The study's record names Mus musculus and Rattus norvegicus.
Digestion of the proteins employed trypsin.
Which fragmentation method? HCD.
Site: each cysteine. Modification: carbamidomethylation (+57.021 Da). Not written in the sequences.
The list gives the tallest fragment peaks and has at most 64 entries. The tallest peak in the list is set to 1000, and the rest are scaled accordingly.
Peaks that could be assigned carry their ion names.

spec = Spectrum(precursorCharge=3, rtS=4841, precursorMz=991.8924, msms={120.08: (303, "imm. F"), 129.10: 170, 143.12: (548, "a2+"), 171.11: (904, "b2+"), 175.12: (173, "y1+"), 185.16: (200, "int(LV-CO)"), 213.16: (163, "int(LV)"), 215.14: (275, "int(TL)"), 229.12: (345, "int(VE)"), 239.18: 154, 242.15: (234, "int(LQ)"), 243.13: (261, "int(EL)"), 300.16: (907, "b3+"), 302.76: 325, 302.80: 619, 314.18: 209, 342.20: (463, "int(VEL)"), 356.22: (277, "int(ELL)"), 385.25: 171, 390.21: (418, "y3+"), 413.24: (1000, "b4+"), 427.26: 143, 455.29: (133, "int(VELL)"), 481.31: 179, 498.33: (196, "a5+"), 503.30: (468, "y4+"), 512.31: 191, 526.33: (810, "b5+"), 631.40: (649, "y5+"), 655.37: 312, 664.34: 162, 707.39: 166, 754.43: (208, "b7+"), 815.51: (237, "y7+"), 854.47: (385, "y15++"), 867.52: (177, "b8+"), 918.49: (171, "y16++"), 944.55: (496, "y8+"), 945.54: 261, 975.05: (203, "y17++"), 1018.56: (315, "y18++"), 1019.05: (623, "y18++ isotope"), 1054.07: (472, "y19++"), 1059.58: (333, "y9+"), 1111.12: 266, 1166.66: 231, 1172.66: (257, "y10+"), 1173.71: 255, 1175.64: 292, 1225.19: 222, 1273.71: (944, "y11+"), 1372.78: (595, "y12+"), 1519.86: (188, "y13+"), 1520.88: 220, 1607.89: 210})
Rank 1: AVELLVELASLQTSFVTLDEAIKITNR
Confidence in the match: high, 99%
Calculated mass: 2972.6434 Da
Error: +4.0 ppm
Cleavages seen: 21 of 26
Neutral mass: 2972.655 Da
Residues whose order the peaks leave open: A1-V2, V6-E7, T13-S14, A21-I22, T25-N26